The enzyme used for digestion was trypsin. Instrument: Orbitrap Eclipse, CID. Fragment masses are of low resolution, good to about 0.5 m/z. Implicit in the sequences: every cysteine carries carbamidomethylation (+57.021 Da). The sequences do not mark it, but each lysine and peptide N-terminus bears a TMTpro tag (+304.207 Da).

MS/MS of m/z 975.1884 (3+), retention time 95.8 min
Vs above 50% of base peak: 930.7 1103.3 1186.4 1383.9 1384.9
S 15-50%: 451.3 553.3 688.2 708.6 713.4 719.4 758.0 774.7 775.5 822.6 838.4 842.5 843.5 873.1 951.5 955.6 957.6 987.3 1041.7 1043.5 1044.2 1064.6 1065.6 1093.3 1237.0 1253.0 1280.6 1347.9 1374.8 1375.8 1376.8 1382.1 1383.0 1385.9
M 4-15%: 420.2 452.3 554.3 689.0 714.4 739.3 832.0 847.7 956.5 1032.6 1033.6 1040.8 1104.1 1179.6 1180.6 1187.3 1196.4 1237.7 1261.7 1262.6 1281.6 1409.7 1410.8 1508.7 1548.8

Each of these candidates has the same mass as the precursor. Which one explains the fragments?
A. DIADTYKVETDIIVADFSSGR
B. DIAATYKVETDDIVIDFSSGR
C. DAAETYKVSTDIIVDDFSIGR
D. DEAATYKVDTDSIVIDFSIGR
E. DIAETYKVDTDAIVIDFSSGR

Answer: A
Count of matched b and y ions: 24 for A, 6 for B, 6 for C, 6 for D and 12 for E.

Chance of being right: 0.99
Explained peaks: b11^2 = 930.7 | y17^2 = 1103.3 | b16^2 = 1186.4 | y5 = 553.3 | y20^2 = 1253.0 | b9^2 = 822.6 | b4 = 719.4 | y10 = 1064.6 | b7^2 = 708.6 | b14^2 = 1093.3 | b13^2 or y16-H2O^2 = 1043.5 | b8^2 = 758.0 | y8 = 838.4 | b12^2 = 987.3 | y12 = 1280.6 | b10^2 = 873.1 | y10 iso1 = 1065.6 | y9 = 951.5 | y7 = 739.3 | y13 = 1409.7 | y19^2 = 1196.4 | y11 = 1179.6 | y14 = 1508.7 | b1 = 420.2 | y13 iso1 = 1410.8 | y5 iso1 = 554.3 | y12 iso1 = 1281.6